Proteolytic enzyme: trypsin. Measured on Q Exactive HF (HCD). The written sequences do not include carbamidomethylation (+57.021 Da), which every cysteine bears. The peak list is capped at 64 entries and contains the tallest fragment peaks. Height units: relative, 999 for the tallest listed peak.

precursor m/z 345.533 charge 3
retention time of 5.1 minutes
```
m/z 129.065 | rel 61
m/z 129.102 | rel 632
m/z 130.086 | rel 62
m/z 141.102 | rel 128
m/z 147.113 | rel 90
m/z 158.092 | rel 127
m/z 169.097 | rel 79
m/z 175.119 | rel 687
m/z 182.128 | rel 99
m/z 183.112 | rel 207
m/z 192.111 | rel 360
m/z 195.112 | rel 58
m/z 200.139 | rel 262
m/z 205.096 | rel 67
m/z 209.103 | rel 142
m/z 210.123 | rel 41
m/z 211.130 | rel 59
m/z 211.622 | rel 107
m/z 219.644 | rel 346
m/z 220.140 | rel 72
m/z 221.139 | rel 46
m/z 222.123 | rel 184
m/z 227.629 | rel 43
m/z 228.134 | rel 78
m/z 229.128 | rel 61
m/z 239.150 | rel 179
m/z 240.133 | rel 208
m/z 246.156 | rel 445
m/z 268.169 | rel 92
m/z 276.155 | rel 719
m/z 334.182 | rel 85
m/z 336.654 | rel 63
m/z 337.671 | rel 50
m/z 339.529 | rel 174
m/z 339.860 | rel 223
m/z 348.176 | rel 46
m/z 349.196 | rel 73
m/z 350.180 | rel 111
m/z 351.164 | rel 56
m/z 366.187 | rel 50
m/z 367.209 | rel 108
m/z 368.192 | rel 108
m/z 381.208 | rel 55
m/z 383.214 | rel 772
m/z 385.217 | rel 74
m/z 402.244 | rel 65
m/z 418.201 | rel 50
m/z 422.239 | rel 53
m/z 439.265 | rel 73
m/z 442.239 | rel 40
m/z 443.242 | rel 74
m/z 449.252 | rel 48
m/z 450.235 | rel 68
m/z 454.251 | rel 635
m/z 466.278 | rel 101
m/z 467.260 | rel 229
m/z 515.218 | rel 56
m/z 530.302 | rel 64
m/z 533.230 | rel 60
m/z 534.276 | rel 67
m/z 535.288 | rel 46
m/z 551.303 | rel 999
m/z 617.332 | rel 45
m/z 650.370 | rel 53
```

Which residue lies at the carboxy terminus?
It is arginine (R).

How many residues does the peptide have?
9 residues.

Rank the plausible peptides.
QKQVPAHAR, 0.99

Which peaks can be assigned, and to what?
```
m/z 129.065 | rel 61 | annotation ?
m/z 129.102 | rel 632 | annotation ?
m/z 130.086 | rel 62 | annotation ?
m/z 141.102 | rel 128 | annotation int. PA-28
m/z 147.113 | rel 90 | annotation ?
m/z 158.092 | rel 127 | annotation y1-17
m/z 169.097 | rel 79 | annotation int. PA
m/z 175.119 | rel 687 | annotation y1
m/z 182.128 | rel 99 | annotation ?
m/z 183.112 | rel 207 | annotation ?
m/z 192.111 | rel 360 | annotation y3^2
m/z 195.112 | rel 58 | annotation ?
m/z 200.139 | rel 262 | annotation int. QV-28
m/z 205.096 | rel 67 | annotation ?
m/z 209.103 | rel 142 | annotation int. AH
m/z 210.123 | rel 41 | annotation ?
m/z 211.130 | rel 59 | annotation ?
m/z 211.622 | rel 107 | annotation ?
m/z 219.644 | rel 346 | annotation ?
m/z 220.140 | rel 72 | annotation ?
m/z 221.139 | rel 46 | annotation ?
m/z 222.123 | rel 184 | annotation ?
m/z 227.629 | rel 43 | annotation y4^2
m/z 228.134 | rel 78 | annotation int. QV
m/z 229.128 | rel 61 | annotation y2-17
m/z 239.150 | rel 179 | annotation b2-18
m/z 240.133 | rel 208 | annotation b2-17
m/z 246.156 | rel 445 | annotation y2
m/z 268.169 | rel 92 | annotation ?
m/z 276.155 | rel 719 | annotation y5^2
m/z 334.182 | rel 85 | annotation ?
m/z 336.654 | rel 63 | annotation ?
m/z 337.671 | rel 50 | annotation ?
m/z 339.529 | rel 174 | annotation precursor-18^3
m/z 339.860 | rel 223 | annotation precursor-17^3
m/z 348.176 | rel 46 | annotation ?
m/z 349.196 | rel 73 | annotation ?
m/z 350.180 | rel 111 | annotation ?
m/z 351.164 | rel 56 | annotation ?
m/z 366.187 | rel 50 | annotation y3-17
m/z 367.209 | rel 108 | annotation b3-18
m/z 368.192 | rel 108 | annotation b3-17
m/z 381.208 | rel 55 | annotation y7-17^2
m/z 383.214 | rel 772 | annotation y3
m/z 385.217 | rel 74 | annotation b3
m/z 402.244 | rel 65 | annotation ?
m/z 418.201 | rel 50 | annotation ?
m/z 422.239 | rel 53 | annotation ?
m/z 439.265 | rel 73 | annotation ?
m/z 442.239 | rel 40 | annotation ?
m/z 443.242 | rel 74 | annotation ?
m/z 449.252 | rel 48 | annotation ?
m/z 450.235 | rel 68 | annotation ?
m/z 454.251 | rel 635 | annotation y4
m/z 466.278 | rel 101 | annotation b4-18
m/z 467.260 | rel 229 | annotation b4-17
m/z 515.218 | rel 56 | annotation ?
m/z 530.302 | rel 64 | annotation ?
m/z 533.230 | rel 60 | annotation ?
m/z 534.276 | rel 67 | annotation y5-17
m/z 535.288 | rel 46 | annotation ?
m/z 551.303 | rel 999 | annotation y5
m/z 617.332 | rel 45 | annotation ?
m/z 650.370 | rel 53 | annotation y6
```